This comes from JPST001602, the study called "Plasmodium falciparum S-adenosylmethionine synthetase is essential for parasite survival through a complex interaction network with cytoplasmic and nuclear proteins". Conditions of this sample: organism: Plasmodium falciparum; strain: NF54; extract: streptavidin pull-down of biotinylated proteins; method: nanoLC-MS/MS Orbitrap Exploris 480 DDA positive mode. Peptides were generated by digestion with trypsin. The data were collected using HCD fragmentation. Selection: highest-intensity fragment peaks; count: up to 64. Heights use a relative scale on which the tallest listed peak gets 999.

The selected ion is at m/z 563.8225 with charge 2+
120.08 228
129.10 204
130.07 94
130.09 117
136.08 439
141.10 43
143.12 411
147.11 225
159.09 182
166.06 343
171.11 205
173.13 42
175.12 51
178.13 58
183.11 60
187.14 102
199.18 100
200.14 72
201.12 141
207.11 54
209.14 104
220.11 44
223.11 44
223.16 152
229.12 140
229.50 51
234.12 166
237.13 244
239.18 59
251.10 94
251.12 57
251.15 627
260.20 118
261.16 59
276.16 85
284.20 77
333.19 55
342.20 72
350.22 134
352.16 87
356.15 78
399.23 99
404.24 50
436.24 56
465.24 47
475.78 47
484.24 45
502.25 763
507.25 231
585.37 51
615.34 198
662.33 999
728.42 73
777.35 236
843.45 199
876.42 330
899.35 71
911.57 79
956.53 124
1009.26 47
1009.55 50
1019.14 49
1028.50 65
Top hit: GLLDIIPEEK
Probability: 0.99
Alternatives: n/a
Modifications: none | Precursor mass error: +2.0 ppm | Intensity explained: 31% | Cleavages seen: 7 of 9 | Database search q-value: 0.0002 | Order not shown by the fragments: G1-L2, P7-E8
Labelled peaks:
120.08 228 unknown
129.10 204 y1-H2O
130.07 94 unknown
130.09 117 y1-NH3
136.08 439 unknown
141.10 43 unknown
143.12 411 a2
147.11 225 y1
159.09 182 unknown
166.06 343 unknown
171.11 205 b2
173.13 42 unknown
175.12 51 unknown
178.13 58 unknown
183.11 60 unknown
187.14 102 unknown
199.18 100 unknown
200.14 72 unknown
201.12 141 unknown
207.11 54 unknown
209.14 104 unknown
220.11 44 unknown
223.11 44 unknown
223.16 152 unknown
229.12 140 unknown
229.50 51 unknown
234.12 166 unknown
237.13 244 unknown
239.18 59 unknown
251.10 94 unknown
251.12 57 unknown
251.15 627 unknown
260.20 118 unknown
261.16 59 unknown
276.16 85 y2
284.20 77 b3
333.19 55 unknown
342.20 72 internal LLD
350.22 134 unknown
352.16 87 unknown
356.15 78 internal PEE
399.23 99 b4
404.24 50 unknown
436.24 56 unknown
465.24 47 unknown
475.78 47 unknown
484.24 45 y4-H2O
502.25 763 y4
507.25 231 unknown
585.37 51 unknown
615.34 198 y5
662.33 999 unknown
728.42 73 y6
777.35 236 unknown
843.45 199 y7
876.42 330 unknown
899.35 71 unknown
911.57 79 unknown
956.53 124 y8
1009.26 47 unknown
1009.55 50 unknown
1019.14 49 unknown
1028.50 65 unknown
Likely interfering peptide: LHVDPENFR (2+, m/z 563.79): y1 175.12, b2 251.15, b3 350.22, y5 662.33, y6 777.35, y7 876.42